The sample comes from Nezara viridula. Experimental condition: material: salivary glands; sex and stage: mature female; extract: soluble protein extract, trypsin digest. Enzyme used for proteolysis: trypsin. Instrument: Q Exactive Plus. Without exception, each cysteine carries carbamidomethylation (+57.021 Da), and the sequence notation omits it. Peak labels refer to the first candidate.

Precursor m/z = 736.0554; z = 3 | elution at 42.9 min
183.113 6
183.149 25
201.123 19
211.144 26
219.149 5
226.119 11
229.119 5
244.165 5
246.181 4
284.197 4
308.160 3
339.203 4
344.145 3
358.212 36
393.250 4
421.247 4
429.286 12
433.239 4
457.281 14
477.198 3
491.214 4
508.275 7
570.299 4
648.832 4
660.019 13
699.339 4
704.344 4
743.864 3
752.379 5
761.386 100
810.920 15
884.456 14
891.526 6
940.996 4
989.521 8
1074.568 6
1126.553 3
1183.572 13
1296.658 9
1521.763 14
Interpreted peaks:
433.239,y4
570.299,y5 +H
699.339,y6 +E
1126.553,y10
1183.572,y11 +G
1296.658,y12 +L
648.832,y12^2
1521.763,y14 +PQ
761.386,y14^2
810.920,y15^2 +V
884.456,y16^2 +F
940.996,y17^2 +L
989.521,y18^2 +P
660.019,y18^3
229.119,b2 +EV
704.344,y13-17^2
752.379,y14-18^2
308.160,b3-18
421.247,b4-18
201.123,a2
183.149,internal PL-28
211.144,internal PL
226.119,internal PQ
339.203,internal PQL
358.212,internal PLF
457.281,internal VPLF
Peptide: EVPLFVPQLGGEQLEHSQAK (confidence 0.99)
Formula: C99H156N26O31 | Precursor mass error: +0.6 ppm | Matched intensity: 83% | Bond coverage: 11 of 19 | From protein: Hypoxia up-regulated protein 1 (NEZAVI_LOCUS3009, A0A9P0H3Q8) | Position in protein: 656-675 | Taxon: Nezara viridula | Observed mass: 2205.144 Da | Stretches of unproven order: E1-V2, P7-Q8, G11-L14, S17-K20